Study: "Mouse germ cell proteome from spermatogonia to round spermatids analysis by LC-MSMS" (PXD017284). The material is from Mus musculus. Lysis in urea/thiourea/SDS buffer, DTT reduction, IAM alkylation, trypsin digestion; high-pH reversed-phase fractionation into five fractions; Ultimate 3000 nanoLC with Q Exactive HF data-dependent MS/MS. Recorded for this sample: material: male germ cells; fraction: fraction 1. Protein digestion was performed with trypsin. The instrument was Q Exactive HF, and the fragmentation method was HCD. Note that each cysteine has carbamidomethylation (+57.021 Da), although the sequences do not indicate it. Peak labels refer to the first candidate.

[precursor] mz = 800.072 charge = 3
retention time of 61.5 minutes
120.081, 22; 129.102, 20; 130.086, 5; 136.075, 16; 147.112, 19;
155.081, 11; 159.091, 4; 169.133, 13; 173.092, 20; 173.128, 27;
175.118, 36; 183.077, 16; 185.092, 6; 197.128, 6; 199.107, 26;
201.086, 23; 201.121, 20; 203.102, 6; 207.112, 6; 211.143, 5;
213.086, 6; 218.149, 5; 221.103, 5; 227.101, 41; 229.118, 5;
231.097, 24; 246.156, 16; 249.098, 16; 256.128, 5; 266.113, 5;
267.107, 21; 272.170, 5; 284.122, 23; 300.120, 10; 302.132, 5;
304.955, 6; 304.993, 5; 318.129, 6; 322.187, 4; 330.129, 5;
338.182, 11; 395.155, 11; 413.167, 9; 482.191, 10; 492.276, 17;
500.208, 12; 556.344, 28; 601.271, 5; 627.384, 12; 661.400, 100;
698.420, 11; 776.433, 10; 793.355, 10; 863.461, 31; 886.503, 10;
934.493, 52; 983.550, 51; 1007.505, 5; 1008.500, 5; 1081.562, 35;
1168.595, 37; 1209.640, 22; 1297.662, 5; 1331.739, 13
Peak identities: 147.11: y1 +K, 218.15: y2 +A, 556.34: y5 +PLQ, 627.38: y6 +A, 698.42: y7 +A, 886.50: y9 +ST, 983.55: y10 +P, 492.28: y10++, 1209.64: y12 +PE, 201.12: b2 +TV, 129.10: y1-H2O, 130.09: y1-NH3, 173.13: a2, 330.13: int AEE, 120.08: immonium F
Match: TVSFSAAEEAPVPEPSTAAPLQAK (highly likely)
Modifications: none; Calculated mass: 2397.2064 Da; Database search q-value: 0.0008; Order not fixed by the main ion series: T1-V2, S3-V12, P13-E14, S16-T17, P20-Q22